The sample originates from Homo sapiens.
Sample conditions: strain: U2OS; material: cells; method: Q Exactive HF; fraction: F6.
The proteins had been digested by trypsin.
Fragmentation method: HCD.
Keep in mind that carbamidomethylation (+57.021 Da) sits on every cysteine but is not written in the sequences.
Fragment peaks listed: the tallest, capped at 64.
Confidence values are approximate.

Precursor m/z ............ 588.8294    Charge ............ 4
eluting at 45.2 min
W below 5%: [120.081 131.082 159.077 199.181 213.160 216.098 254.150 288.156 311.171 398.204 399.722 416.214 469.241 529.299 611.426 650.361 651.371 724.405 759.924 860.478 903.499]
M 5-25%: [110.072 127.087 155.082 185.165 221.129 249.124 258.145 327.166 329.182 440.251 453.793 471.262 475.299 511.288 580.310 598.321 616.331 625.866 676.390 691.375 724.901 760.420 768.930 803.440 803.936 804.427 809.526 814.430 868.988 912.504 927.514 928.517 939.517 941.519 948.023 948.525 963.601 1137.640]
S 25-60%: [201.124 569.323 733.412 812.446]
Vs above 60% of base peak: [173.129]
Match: SLSGLASLSANTLPVHITDATRK
Probability: 0.99
Mods: none | Precursor mass error: +3.2 ppm | Cleavages seen: 14 of 22 | Protein match: Protein FAM161B (FAM161B, Q96MY7) | Observed mass: 2351.288 Da
Peak assignments: 475.299 y4, 691.375 y6, 941.519 y8, 471.262 y8^2+, 1137.640 y10, 569.323 y10^2+, 625.866 y11^2+, 676.390 y12^2+, 733.412 y13^2+, 768.930 y14^2+, 812.446 y15^2+, 868.988 y16^2+, 912.504 y17^2+, 948.023 y18^2+, 201.124 b2, 288.156 b3, 529.299 b6, 616.331 b7, 724.405 y13-18^2+, 724.901 y13-17^2+, 759.924 y14-18^2+, 760.420 y14-17^2+, 803.440 y15-18^2+, 803.936 y15-17^2+, 860.478 y16-17^2+, 903.499 y17-18^2+, 327.166 b4-18, 440.251 b5-18, 511.288 b6-18, 598.321 b7-18, 173.129 a2, 131.082 int. AS-28, 159.077 int. AS, 216.098 int. NT, 258.145 int. LSG, 311.171 int. NTL-18, 329.182 int. NTL, 110.072 imm H, 948.525 y18^2+ isotope